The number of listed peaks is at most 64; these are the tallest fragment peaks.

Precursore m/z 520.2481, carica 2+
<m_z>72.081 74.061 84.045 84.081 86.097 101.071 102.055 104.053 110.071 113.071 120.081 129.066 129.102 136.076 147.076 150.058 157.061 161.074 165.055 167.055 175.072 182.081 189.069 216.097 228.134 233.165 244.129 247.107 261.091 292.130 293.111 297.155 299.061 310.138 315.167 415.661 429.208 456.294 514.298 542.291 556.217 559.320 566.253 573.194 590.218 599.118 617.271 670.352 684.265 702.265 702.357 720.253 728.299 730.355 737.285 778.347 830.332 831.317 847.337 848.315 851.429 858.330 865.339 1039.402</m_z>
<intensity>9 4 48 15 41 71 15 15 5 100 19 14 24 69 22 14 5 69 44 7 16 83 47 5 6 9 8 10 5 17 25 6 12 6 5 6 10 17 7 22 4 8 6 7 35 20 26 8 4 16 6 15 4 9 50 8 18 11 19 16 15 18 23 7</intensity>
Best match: GMADKNIQY
Reliability: 99%
Other contenders: nothing close
Modified residues: none; Formula: C44H70N12O15S; Backbone bonds with an ion: 4 of 8; Protein's organism: Homo sapiens; Precursor neutral mass: 1038.482 Da; Order not shown by the fragments: G1-M2, A3-N6
Annotated peaks: imm(Q-NH3) 84.05 | imm(K-NH3) 84.08 | imm(L/I) 86.10 | imm(Q) 101.07 | imm(M) 104.05 | imm(Y) 136.08 | a2 161.07 | y1 182.08 | b2 189.07 | y2-H2O 292.13 | y2-NH3 293.11 | y2 310.14 | int. ADK 315.17 | int. ADKN 429.21 | b6 617.27 | a7 702.36 | b7 730.36 | y7 851.43

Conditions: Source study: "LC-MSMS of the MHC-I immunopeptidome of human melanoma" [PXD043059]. Taxon: Homo sapiens. The sample: extract: MHC class I immunoprecipitated peptides. Proteolytic digestion was not part of the sample preparation. The instrument was orbitrap.